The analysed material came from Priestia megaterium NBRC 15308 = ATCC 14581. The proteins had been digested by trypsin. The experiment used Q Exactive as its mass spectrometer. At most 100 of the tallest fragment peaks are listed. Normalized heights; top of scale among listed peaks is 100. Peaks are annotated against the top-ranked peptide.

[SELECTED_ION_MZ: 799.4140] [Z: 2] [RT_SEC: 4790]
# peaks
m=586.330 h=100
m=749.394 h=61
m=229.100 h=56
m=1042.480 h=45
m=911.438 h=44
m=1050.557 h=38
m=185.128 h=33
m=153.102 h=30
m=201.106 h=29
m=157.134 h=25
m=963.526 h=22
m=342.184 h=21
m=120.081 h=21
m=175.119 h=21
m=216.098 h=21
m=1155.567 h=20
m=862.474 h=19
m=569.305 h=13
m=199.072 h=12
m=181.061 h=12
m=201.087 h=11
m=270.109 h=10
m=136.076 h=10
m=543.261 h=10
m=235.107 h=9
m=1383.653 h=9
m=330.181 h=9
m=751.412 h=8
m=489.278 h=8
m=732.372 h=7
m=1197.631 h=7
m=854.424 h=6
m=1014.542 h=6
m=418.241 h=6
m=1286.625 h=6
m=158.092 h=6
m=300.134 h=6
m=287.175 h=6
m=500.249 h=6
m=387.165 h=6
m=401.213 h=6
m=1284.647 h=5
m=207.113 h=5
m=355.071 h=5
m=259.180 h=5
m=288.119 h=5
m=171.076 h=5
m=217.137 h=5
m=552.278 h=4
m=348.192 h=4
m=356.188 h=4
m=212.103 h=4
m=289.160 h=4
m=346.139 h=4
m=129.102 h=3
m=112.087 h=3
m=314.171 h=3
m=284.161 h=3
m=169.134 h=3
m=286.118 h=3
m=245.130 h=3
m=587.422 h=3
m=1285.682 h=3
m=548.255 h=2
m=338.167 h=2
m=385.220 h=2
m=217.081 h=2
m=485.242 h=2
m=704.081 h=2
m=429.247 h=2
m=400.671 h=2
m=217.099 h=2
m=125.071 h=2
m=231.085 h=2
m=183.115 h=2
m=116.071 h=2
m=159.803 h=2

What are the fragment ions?
y1 +R	175.119
y2 +N	289.160
y4 +SL	489.278
y5 +P	586.330
y6 +Y	749.394
y7 +L	862.474
y8 +T	963.526
y9 +S	1050.557
y10 +F	1197.631
y11 +S	1284.647
b2 +LA	185.128
b3 +E	314.171
y1-17	158.092
y3-17	385.220
y5-17	569.305
y6-17	732.372
a2	157.134
int. ES-18	199.072
int. AE	201.087
int. SF-28	207.113
int. ES	217.081
int. SF-18	217.099
int. SF	235.107
int. AES-18	270.109
int. AES	288.119
imm(R-17)	112.087
imm(F)	120.081
imm(Y)	136.076

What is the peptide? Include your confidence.
  LAESFSTLYPSLNR (confident)
Probably mixed in: SQPMIMGCYGIGVSR, 2+, precursor 799.88. Ions: b2 216.098, y4 418.241, y7 751.412, y8 854.424, y9 911.438, y10 1042.480, y11 1155.567, y13 1383.653